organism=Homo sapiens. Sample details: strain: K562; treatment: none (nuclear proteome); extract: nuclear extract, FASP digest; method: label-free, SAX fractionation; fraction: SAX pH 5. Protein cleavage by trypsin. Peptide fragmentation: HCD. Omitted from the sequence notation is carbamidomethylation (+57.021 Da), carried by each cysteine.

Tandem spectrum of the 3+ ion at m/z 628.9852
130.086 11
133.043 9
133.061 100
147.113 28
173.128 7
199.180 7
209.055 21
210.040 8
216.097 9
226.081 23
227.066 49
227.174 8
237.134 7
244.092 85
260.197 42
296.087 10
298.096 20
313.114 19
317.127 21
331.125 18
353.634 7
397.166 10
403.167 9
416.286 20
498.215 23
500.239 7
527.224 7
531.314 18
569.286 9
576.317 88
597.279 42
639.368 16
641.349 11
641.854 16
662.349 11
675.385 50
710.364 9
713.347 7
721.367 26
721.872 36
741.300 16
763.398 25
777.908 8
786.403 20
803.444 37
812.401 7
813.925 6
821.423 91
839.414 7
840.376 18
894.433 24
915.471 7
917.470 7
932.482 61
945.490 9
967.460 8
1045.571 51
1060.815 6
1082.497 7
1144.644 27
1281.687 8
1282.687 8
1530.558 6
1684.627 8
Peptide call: DQSLCHVLEQVCGVLK (prob. 90%)
Formula: C79H133N23O26S2 | Error: +5.5 ppm | Bond coverage: 13 of 15 | Source protein: MPN domain-containing protein (MPND, Q8N594) | Location: 453-468 | Protein's organism: Homo sapiens | Observed mass: 1883.934 Da
Fragment assignments:
m/z 147.113: y1
m/z 260.197: y2
m/z 416.286: y4
m/z 576.317: y5
m/z 675.385: y6
m/z 803.444: y7
m/z 932.482: y8
m/z 1045.571: y9
m/z 1144.644: y10
m/z 1281.687: y11
m/z 641.349: y11^2
m/z 721.367: y12^2
m/z 777.908: y13^2
m/z 821.423: y14^2
m/z 244.092: b2
m/z 331.125: b3
m/z 741.300: b6
m/z 840.376: b7
m/z 1082.497: b9
m/z 130.086: y1-NH3
m/z 226.081: b2-H2O
m/z 227.066: b2-NH3
m/z 313.114: b3-H2O
m/z 216.097: a2
m/z 237.134: internal HV
m/z 298.096: internal CH
m/z 317.127: internal VCG
m/z 397.166: internal CHV
m/z 498.215: internal SLCH
m/z 133.043: immonium C(cam)
m/z 641.854: y11^2 13C
m/z 721.872: y12^2 13C
m/z 1282.687: y11 13C